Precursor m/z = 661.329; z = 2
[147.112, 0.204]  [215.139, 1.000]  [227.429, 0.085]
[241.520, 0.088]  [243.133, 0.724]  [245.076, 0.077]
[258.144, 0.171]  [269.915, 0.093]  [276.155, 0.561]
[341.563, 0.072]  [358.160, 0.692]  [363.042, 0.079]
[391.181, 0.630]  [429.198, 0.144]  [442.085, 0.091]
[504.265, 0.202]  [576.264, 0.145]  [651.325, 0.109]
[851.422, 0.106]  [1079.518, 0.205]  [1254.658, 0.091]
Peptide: IEDLEAFLN(deam)EK
Probability correct: 99%
Next best: n/a
Monoisotopic mass: 1320.6449 Da
Backbone bonds with an ion: 6 of 10
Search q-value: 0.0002
Source protein: Large ribosomal subunit protein eL22 (rpl-22, P52819)
Stretches of unproven order: I1-E2, L4-F7
Peak identities:
m/z 147.112: y1
m/z 215.139: a2
m/z 243.133: b2
m/z 245.076: internal ED
m/z 258.144: y2-H2O
m/z 276.155: y2
m/z 358.160: b3
m/z 391.181: y3
m/z 429.198: internal DLEA
m/z 504.265: y4
m/z 1079.518: y9

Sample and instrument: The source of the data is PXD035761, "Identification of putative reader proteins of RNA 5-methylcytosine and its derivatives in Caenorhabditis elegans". The origin of the sample is Caenorhabditis elegans. Sample conditions: material: whole worm lysate, RNA bait pulldown; time: gravid adult; medium: NGM plates with E. coli HB101. Cleaved with trypsin. The spectra were recorded on Q Exactive. The peak lists were processed by MaxQuant, which moves fragments of known charge to their 1+ m/z.